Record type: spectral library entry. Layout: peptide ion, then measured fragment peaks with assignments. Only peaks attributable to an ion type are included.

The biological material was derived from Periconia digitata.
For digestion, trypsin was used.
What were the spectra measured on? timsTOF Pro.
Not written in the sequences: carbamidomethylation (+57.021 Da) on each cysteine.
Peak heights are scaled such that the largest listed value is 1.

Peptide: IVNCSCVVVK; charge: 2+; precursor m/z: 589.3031
327.203 0.030 [b(3)]; 408.098 0.013 [internal CSC]; 483.231 0.021 [y(8)^2];
507.168 0.014 [internal CSCV]; 524.245 0.013 [y(9)-NH3^2]; 604.341 0.021 [y(5)];
691.377 0.247 [y(6)]; 816.329 0.021 [b(7)-NH3]; 833.362 0.024 [b(7)];
851.406 0.218 [y(7)]; 932.428 0.038 [b(8)]; 947.444 0.025 [y(8)-H2O];
948.425 0.104 [y(8)-NH3]; 965.447 1.000 [y(8)]; 1047.481 0.029 [y(9)-NH3];
1064.521 0.259 [y(9)]
P(correct): 99%

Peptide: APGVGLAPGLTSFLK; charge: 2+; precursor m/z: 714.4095
467.295 0.026 [a(6)]; 494.296 0.017 [y(4)]; 495.287 0.044 [b(6)];
538.332 0.017 [a(7)]; 548.313 0.035 [b(7)-H2O]; 566.324 0.016 [b(7)];
708.430 0.031 [y(6)]; 862.499 0.236 [y(8)]; 1046.621 0.050 [y(10)];
1103.642 0.025 [y(11)]; 1356.776 0.243 [y(14)]; 1427.815 1.000 [precursor]
P(correct): 99%